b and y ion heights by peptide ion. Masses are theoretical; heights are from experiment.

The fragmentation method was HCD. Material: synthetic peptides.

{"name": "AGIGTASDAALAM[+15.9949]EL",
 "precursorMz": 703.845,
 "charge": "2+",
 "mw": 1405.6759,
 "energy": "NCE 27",
 "peak_list": {"129.066": [0.02, "b2"],"132.102": [0.19, "y1"],"242.150": [0.19, "b3"],"261.145": [0.37, "y2"],"299.171": [0.13, "b4"],"400.219": [0.11, "b5"],"408.180": [1.00, "y3"],"471.256": [0.13, "b6"],"479.217": [0.57, "y4"],"558.288": [0.06, "b7"],"592.301": [0.27, "y5"],"663.338": [0.23, "y6"],"673.315": [0.13, "b8"],"734.375": [0.04, "y7"],"744.352": [0.21, "b9"],"815.389": [0.49, "b10"],"928.473": [0.52, "b11"],"936.434": [0.05, "y9"],"999.511": [0.53, "b12"],"1146.546": [0.19, "b13"],"1165.541": [0.04, "y12"],"1275.589": [0.11, "b14"]}}

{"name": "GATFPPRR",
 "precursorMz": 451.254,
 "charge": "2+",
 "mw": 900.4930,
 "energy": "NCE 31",
 "peak_list": {"129.066": [0.06, "b2"],"175.119": [1.00, "y1"],"230.114": [0.58, "b3"],"263.166": [0.51, "y4 2+"],"336.701": [0.19, "y5 2+"],"387.224": [0.24, "y6 2+"],"428.273": [0.26, "y3"],"525.326": [0.85, "y4"],"672.394": [0.06, "y5"],"727.389": [0.08, "b7"],"773.442": [0.06, "y6"]}}

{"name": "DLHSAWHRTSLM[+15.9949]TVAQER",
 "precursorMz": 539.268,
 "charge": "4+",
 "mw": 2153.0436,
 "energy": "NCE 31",
 "peak_list": {"175.119": [0.17, "y1"],"229.118": [0.03, "b2"],"304.162": [0.02, "y2"],"366.177": [0.09, "b3"],"432.220": [0.17, "y3"],"435.555": [0.06, "b11 3+"],"484.566": [0.18, "b12 3+"],"503.257": [1.00, "y4"],"596.286": [0.12, "b10 2+"],"602.326": [0.15, "y5"],"642.651": [0.03, "y16 3+"],"652.828": [0.21, "b11 2+"],"680.346": [0.19, "y17 3+"],"703.373": [0.21, "y6"],"722.870": [0.03, "y12 2+"],"726.346": [0.26, "b12 2+"],"776.870": [0.08, "b13 2+"]}}

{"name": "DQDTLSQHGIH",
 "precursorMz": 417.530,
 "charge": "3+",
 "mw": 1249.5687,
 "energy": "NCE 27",
 "peak_list": {"156.077": [0.77, "y1"],"232.124": [0.11, "y4 2+"],"244.093": [0.36, "b2"],"269.161": [0.05, "y2"],"296.154": [0.04, "y5 2+"],"326.182": [0.28, "y3"],"339.670": [1.00, "y6 2+"],"359.120": [0.05, "b3"],"396.212": [0.57, "y7 2+"],"446.735": [0.46, "y8 2+"],"460.167": [0.03, "b4"],"463.241": [0.38, "y4"],"504.249": [0.77, "y9 2+"],"591.300": [0.07, "y5"],"678.332": [0.63, "y6"],"791.416": [0.15, "y7"]}}

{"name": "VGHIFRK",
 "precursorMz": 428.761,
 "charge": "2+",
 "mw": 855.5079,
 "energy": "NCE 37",
 "peak_list": {"147.113": [0.07, "y1"],"157.097": [0.05, "b2"],"294.156": [0.40, "b3"],"303.214": [0.06, "y2"],"350.716": [0.41, "y5 2+"],"355.708": [0.03, "b6 2+"],"379.227": [0.29, "y6 2+"],"407.240": [0.03, "b4"],"450.282": [0.57, "y3"],"554.309": [0.02, "b5"],"563.366": [1.00, "y4"],"700.425": [0.09, "y5"],"757.447": [0.20, "y6"]}}

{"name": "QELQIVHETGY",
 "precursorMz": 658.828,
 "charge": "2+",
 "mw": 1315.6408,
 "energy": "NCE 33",
 "peak_list": {"182.081": [1.00, "y1"],"239.103": [0.32, "y2"],"258.108": [0.22, "b2"],"371.193": [0.22, "b3"],"489.256": [0.09, "b8 2+"],"568.291": [0.79, "b10 2+"],"606.252": [0.46, "y5"],"705.320": [0.21, "y6"],"818.404": [0.16, "y7"],"946.463": [0.12, "y8"],"1059.547": [0.10, "y9"]}}

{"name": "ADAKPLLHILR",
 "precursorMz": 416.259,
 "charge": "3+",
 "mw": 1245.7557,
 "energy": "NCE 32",
 "peak_list": {"175.119": [0.19, "y1"],"187.071": [0.20, "b2"],"258.108": [0.01, "b3"],"269.677": [0.34, "y4 2+"],"288.203": [0.20, "y2"],"326.219": [0.12, "y5 2+"],"382.761": [0.10, "y6 2+"],"386.203": [0.01, "b4"],"401.287": [0.50, "y3"],"423.745": [0.02, "b8 2+"],"431.287": [1.00, "y7 2+"],"483.256": [0.01, "b5"],"495.335": [0.13, "y8 2+"],"530.853": [0.04, "y9 2+"],"538.346": [0.53, "y4"],"588.367": [0.05, "y10 2+"],"596.340": [0.10, "b6"],"651.430": [0.40, "y5"],"709.424": [0.11, "b7"],"764.514": [0.16, "y6"],"846.483": [0.01, "b8"],"861.567": [0.58, "y7"]}}

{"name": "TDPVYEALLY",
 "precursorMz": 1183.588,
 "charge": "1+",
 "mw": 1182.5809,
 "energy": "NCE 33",
 "peak_list": {"217.082": [0.08, "b2"],"295.165": [0.09, "y2"],"314.135": [0.31, "b3"],"413.203": [0.39, "b4"],"576.266": [0.33, "b5"],"705.309": [0.39, "b6"],"776.346": [1.00, "b7"],"889.430": [0.33, "b8"],"1002.514": [0.04, "b9"]}}

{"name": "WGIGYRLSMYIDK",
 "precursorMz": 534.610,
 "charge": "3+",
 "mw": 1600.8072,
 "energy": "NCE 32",
 "peak_list": {"147.113": [0.34, "y1"],"244.108": [0.11, "b2"],"262.140": [0.41, "y2"],"375.224": [0.10, "y3"],"513.276": [0.03, "y8 2+"],"538.287": [0.05, "y4"],"594.808": [0.03, "y9 2+"],"614.303": [0.02, "b10 2+"],"623.318": [0.37, "y10 2+"],"669.328": [0.02, "y5"],"679.860": [0.26, "y11 2+"],"708.371": [1.00, "y12 2+"],"728.358": [0.01, "b12 2+"],"756.360": [0.02, "y6"],"869.444": [0.02, "y7"],"1245.630": [0.02, "y10"]}}

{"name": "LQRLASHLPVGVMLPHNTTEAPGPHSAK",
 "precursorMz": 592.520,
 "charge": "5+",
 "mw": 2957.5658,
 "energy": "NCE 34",
 "peak_list": {"147.113": [0.15, "y1"],"218.150": [0.03, "y2"],"242.150": [0.03, "b2"],"256.171": [0.03, "b4 2+"],"270.150": [0.07, "y5 2+"],"305.182": [0.13, "y3"],"347.188": [0.49, "y7 2+"],"382.706": [0.08, "y8 2+"],"403.735": [1.00, "b7 2+"],"442.241": [0.08, "y4"],"460.277": [0.45, "b8 2+"],"481.904": [0.03, "y14 3+"],"508.804": [0.04, "b9 2+"],"539.294": [0.20, "y5"],"548.275": [0.04, "y11 2+"],"558.338": [0.09, "b10 2+"],"582.372": [0.07, "b5"],"586.849": [0.10, "b11 2+"],"596.315": [0.26, "y6"],"636.383": [0.17, "b12 2+"],"669.404": [0.35, "b6"],"680.683": [0.05, "y20 3+"],"693.368": [0.64, "y7"],"701.903": [0.11, "b13 2+"],"722.352": [0.34, "y14 2+"],"732.397": [0.05, "b20 3+"],"764.405": [0.14, "y8"],"778.894": [0.05, "y15 2+"],"806.463": [0.51, "b7"],"844.415": [0.09, "y16 2+"],"893.448": [0.07, "y9"],"914.482": [0.03, "b26 3+"],"919.547": [0.44, "b8"],"922.460": [0.20, "y18 2+"],"971.994": [0.06, "y19 2+"],"994.495": [0.08, "y10"],"1095.543": [0.07, "y11"],"1209.586": [0.08, "y12"],"1443.698": [0.06, "y14"]}}